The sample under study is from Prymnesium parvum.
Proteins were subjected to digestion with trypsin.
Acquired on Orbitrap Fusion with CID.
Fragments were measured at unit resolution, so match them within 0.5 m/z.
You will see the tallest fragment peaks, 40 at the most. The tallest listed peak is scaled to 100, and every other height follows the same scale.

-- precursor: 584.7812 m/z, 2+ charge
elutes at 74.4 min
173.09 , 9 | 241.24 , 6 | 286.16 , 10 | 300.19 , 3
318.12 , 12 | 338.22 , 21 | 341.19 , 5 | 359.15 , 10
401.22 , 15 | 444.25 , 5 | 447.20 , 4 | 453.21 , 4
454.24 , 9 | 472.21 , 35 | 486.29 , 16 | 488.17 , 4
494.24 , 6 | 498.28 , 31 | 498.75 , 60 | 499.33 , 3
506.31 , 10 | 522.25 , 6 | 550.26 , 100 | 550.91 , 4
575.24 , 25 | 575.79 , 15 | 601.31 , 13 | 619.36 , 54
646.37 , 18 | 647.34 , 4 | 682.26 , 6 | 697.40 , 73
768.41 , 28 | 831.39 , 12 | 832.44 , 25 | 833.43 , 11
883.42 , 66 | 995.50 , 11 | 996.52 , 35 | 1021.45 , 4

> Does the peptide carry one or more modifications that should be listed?
None to report.

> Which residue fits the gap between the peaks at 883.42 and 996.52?
The residue mass of leucine or isoleucine (L/I) is 113.08, which matches the gap of 113.10.

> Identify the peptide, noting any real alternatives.
  TAIDAFPDYR (prob. 0.99)

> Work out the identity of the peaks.
173.09 b2, 286.16 b3, 338.22 y2, 401.22 b4, 444.25 a5, 453.21 y3, 454.24 b5-H2O, 472.21 b5, 498.75 y8++, 550.26 y4, 575.79 precursor-H2O++, 601.31 b6-H2O, 619.36 b6, 697.40 y5, 768.41 y6, 831.39 b8, 883.42 y7, 996.52 y8

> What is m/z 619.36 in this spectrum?
m/z 619.36 = b6; the first 6 residues (TAIDAF), charge 1+.